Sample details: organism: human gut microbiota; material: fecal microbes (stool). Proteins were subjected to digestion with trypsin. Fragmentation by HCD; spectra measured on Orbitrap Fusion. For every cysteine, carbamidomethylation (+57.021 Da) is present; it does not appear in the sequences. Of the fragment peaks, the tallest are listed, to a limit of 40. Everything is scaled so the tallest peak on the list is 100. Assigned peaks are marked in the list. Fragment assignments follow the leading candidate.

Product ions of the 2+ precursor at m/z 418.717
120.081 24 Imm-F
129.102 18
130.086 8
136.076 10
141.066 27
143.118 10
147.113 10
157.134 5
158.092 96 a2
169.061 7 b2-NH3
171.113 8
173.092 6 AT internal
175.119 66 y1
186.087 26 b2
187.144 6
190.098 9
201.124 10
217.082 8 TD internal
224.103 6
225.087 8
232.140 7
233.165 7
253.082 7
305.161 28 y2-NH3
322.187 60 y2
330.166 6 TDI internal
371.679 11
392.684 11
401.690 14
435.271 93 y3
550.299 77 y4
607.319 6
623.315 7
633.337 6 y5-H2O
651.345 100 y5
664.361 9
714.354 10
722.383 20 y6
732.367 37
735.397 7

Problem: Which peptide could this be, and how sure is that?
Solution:
- NATDIFR (85%)
- NATDLFR (10%)
These differ only by I and L, which have the same mass.

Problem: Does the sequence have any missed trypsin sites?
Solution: No, none.

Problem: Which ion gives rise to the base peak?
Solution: The m/z 651.345 peak is y5, meaning the last 5 residues (TDIFR), charge 1+.

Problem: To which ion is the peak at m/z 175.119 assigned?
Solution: The identity of the m/z 175.119 peak is y1: the last residue (R), charge 1+.

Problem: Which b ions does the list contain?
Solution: b2.